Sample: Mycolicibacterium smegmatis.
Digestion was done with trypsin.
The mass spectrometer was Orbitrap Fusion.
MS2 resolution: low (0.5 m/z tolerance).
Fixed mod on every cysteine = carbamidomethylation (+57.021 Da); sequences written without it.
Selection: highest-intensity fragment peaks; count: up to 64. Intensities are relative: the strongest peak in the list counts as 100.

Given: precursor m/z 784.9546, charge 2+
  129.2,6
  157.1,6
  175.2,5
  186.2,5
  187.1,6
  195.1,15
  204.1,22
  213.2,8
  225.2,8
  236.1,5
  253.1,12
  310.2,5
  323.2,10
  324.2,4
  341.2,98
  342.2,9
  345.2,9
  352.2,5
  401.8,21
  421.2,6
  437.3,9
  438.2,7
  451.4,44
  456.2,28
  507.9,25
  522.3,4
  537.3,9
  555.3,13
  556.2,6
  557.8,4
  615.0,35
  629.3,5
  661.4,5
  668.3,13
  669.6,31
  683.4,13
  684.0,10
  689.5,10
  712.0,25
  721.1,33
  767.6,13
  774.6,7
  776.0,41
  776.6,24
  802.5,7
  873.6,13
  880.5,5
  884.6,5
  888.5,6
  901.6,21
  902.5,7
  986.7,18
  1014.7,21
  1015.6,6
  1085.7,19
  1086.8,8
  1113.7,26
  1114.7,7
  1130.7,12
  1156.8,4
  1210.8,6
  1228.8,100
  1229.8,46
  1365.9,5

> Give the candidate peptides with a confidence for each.
  AIRPGGHLVIVDHGK (0.99)

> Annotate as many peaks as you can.
204.1 y2, 341.2 y3, 456.2 y4, 555.3 y5, 668.3 y6, 767.6 y7, 880.5 y8, 689.5 b7, 345.2 b7 2+, 802.5 b8, 401.8 b8 2+, 901.6 b9, 451.4 b9 2+, 1014.7 b10, 507.9 b10 2+, 1113.7 b11, 1365.9 b13, 683.4 b13 2+, 712.0 b14 2+, 129.2 y1-H2O, 186.2 y2-H2O, 187.1 y2-NH3, 537.3 y5-H2O, 421.2 b4-NH3, 884.6 b9-NH3, 157.1 a2, 661.4 a7, 774.6 a8, 986.7 a10, 1085.7 a11, 323.2 y3-H2O or b3-H2O, 615.0 y12 2+ or b12 2+, 1228.8 y12 or b12, 776.0 precursor-H2O 2+, 556.2 y5 M+1, 902.5 b9 M+1, 1015.6 b10 M+1

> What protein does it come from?
Methyltransferase type 11 (MSMEI_4202, I7GD84), residues 440 to 454.

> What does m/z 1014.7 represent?
m/z: 1014.7 | Ion: b10 | Description: the first 10 residues (AIRPGGHLVI), charge 1+

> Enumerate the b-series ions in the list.
b7, b8, b9, b10, b11, b13 and b14.